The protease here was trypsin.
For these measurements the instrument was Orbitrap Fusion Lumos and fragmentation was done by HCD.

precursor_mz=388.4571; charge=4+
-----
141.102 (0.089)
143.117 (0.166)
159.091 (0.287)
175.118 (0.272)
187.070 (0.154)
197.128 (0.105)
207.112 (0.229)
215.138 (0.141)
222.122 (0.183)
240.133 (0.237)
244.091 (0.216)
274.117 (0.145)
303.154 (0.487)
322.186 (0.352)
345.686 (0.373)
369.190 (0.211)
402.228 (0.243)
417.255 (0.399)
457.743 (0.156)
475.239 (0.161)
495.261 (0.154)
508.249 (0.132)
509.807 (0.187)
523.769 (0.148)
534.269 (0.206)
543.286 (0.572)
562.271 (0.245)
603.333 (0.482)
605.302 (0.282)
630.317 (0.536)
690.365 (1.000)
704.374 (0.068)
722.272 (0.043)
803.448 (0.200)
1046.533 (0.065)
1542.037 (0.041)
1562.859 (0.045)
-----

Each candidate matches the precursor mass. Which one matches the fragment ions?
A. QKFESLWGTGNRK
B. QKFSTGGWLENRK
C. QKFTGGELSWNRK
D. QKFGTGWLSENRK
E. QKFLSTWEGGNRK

QKFTGGELSWNRK, option C.

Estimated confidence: confident
Marked peaks: 159.091 = W immonium; 187.070 = int GE; 240.133 = b2-17; 244.091 = int GGE; 274.117 = int SW; 345.686 = y5(2+); 402.228 = y6(2+); 417.255 = y3; 457.743 = y7-18(2+); 495.261 = y8(2+); 523.769 = y9(2+); 603.333 = y4; 690.365 = y5; 803.448 = y6; 1046.533 = y9